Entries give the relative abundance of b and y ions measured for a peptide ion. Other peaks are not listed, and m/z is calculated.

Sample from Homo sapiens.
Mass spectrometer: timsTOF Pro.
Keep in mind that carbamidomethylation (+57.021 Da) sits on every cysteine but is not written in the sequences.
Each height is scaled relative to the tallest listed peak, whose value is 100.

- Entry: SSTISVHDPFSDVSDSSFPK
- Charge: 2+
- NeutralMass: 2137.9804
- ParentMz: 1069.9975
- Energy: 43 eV
(244.166, 100%) (y2+)
(391.234, 77%) (y3+)
(476.235, 46%) (b5+)
(565.298, 14%) (y5+)
(575.304, 62%) (b6+)
(680.325, 39%) (y6+)
(712.362, 61%) (b7+)
(827.389, 39%) (b8+)
(866.425, 31%) (y8+)
(1071.510, 29%) (b10+)
(1215.553, 24%) (y11+)
(1273.570, 38%) (b12+)
(1312.606, 26%) (y12+)
(1427.633, 51%) (y13+)
(1459.670, 69%) (b14+)

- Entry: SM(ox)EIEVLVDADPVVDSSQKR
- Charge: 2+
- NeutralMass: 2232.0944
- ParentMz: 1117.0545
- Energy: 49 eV
(235.075, 84%) (b2+)
(303.214, 84%) (y2+)
(364.117, 63%) (b3+)
(477.201, 36%) (b4+)
(518.305, 51%) (y4+)
(605.337, 44%) (y5+)
(606.244, 100%) (b5+)
(705.312, 60%) (b6+)
(720.363, 62%) (y6+)
(818.396, 44%) (b7+)
(819.432, 40%) (y7+)
(917.465, 39%) (b8+)
(1015.553, 66%) (y9+)
(1032.492, 32%) (b9+)
(1103.529, 24%) (b10+)
(1130.580, 8%) (y10+)
(1201.617, 8%) (y11+)
(1218.556, 29%) (b11+)
(1315.609, 16%) (b12+)
(1316.644, 17%) (y12+)
(1415.713, 25%) (y13+)
(1528.797, 19%) (y14+)
(1627.865, 9%) (y15+)
(1628.772, 35%) (b15+)

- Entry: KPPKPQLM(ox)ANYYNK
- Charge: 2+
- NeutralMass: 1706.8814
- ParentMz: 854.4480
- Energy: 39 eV
(226.155, 62%) (b2+)
(261.156, 38%) (y2+)
(323.208, 100%) (b3+)
(424.219, 60%) (y3+)
(451.303, 46%) (b4+)
(548.355, 41%) (b5+)
(587.282, 18%) (y4+)
(676.414, 53%) (b6+)
(772.362, 19%) (y6+)
(789.498, 32%) (b7+)
(919.398, 32%) (y7+)
(1007.571, 35%) (b9+)
(1121.614, 32%) (b10+)
(1257.593, 20%) (y10+)
(1447.740, 18%) (b12+)
(1482.741, 7%) (y12+)
(1561.783, 34%) (b13+)

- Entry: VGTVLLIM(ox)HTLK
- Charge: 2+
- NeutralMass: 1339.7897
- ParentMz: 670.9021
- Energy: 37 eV
(258.145, 100%) (b3+)
(498.303, 91%) (y4+)
(645.339, 29%) (y5+)
(758.423, 11%) (y6+)
(871.507, 27%) (y7+)

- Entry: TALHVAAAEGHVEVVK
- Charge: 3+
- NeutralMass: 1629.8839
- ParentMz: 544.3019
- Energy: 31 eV
(246.181, 29%) (y2+)
(345.250, 36%) (y3+)
(355.713, 41%) (y6++)
(384.224, 27%) (y7++)
(423.235, 65%) (b4+)
(448.745, 24%) (y8++)
(474.292, 22%) (y4+)
(484.264, 5%) (y9++)
(519.783, 67%) (y10++)
(522.303, 38%) (b5+)
(529.773, 100%) (b11++)
(555.301, 28%) (y11++)
(573.361, 24%) (y5+)
(579.307, 74%) (b12++)
(593.341, 65%) (b6+)
(604.835, 29%) (y12++)
(643.828, 48%) (b13++)
(664.378, 27%) (b7+)
(673.365, 56%) (y13++)
(693.362, 33%) (b14++)
(710.420, 29%) (y6+)
(735.415, 39%) (b8+)
(742.896, 23%) (b15++)
(767.441, 48%) (y7+)
(864.457, 23%) (b9+)
(896.484, 5%) (y8+)
(921.479, 24%) (b10+)
(967.521, 21%) (y9+)
(1038.558, 12%) (y10+)
(1109.595, 29%) (y11+)
(1208.663, 24%) (y12+)

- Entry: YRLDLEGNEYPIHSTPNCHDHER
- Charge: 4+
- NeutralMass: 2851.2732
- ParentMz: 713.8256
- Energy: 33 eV
(304.162, 41%) (y2+)
(347.157, 55%) (y5++)
(441.220, 52%) (y3+)
(481.241, 64%) (b8++)
(532.720, 47%) (y8++)
(545.762, 22%) (b9++)
(548.283, 22%) (b4+)
(556.247, 74%) (y4+)
(583.244, 41%) (y9++)
(626.760, 15%) (y10++)
(661.367, 52%) (b5+)
(693.306, 18%) (y5+)
(695.289, 100%) (y11++)
(732.362, 21%) (b12++)
(751.831, 16%) (y12++)
(790.409, 26%) (b6+)
(800.358, 28%) (y13++)
(800.891, 31%) (b13++)
(847.431, 15%) (b7+)
(853.337, 6%) (y6+)
(961.474, 35%) (b8+)
(967.380, 7%) (y7+)
(1064.433, 7%) (y8+)
(1090.516, 34%) (b9+)
(1252.512, 35%) (y10+)
(1253.580, 17%) (b10+)
(1389.571, 19%) (y11+)